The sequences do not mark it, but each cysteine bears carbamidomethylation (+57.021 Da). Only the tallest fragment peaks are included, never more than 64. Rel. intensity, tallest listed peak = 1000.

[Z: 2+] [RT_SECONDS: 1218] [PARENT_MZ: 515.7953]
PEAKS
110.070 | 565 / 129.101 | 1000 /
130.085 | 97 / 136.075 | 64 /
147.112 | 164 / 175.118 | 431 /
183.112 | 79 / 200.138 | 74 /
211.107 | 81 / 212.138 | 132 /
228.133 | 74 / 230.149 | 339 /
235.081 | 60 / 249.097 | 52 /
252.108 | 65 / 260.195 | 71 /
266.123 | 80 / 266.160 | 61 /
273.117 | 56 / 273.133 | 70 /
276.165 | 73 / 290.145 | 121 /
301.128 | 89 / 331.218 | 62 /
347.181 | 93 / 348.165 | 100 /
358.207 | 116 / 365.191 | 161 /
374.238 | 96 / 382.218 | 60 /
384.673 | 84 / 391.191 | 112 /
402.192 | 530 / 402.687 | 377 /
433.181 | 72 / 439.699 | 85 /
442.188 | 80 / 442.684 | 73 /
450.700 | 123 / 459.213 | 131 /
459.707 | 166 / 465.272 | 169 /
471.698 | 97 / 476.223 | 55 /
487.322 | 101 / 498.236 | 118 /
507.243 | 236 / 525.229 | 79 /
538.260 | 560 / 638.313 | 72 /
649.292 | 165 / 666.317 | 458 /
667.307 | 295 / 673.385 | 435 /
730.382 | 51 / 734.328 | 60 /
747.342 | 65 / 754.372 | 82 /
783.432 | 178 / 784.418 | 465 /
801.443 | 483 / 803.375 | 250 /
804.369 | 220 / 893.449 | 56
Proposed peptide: TKQGELNIK (99%)
Mods: none; Formula: C44H79N13O15; Calculated monoisotopic mass: 1029.5819 Da; Precursor mass error: -5.6 ppm; Backbone bonds with an ion: 7 of 8; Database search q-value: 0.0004; Source protein: Organic solvent tolerance protein OstA-like protein (Fjoh_4586, A5FB33); Position in protein: 198-206; Precursor neutral mass: 1029.576 Da; Order not fixed by the main ion series: G4-E5
Fragment matches:
| m/z | ion |
|---|---|
| 129.101 | y1-H2O |
| 801.443 | y7 |
| 784.418 | y7-NH3 |
| 673.385 | y6 |
| 230.149 | b2 |
| 783.432 | y7-H2O |
| 465.272 | y8++ |
| 147.112 | y1 |
| 212.138 | b2-H2O |
| 358.207 | b3 |
| 487.322 | y4 |
| 130.085 | y1-NH3 |
| 374.238 | y3 |
| 754.372 | b7-NH3 |
| 260.195 | y2 |
Likely also present: LNHQFTDR [z=2] - y1 175.118, b2 228.133, y2 290.145, b3 365.191, y3 391.191, y4 538.260, y5 666.317, y6 803.375

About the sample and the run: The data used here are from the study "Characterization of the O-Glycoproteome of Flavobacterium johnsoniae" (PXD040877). The sample material stems from Flavobacterium johnsoniae UW101. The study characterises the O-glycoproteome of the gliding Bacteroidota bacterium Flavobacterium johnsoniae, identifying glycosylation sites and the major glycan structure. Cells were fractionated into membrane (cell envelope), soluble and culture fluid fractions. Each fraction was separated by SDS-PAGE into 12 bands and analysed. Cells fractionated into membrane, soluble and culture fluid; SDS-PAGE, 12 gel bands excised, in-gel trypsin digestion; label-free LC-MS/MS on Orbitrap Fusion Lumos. Recorded for this sample: strain: UW101; material: soluble fraction; extract: SDS-PAGE gel bands, trypsin digest. Protease: trypsin. Mass spectrometer used: Orbitrap Fusion Lumos.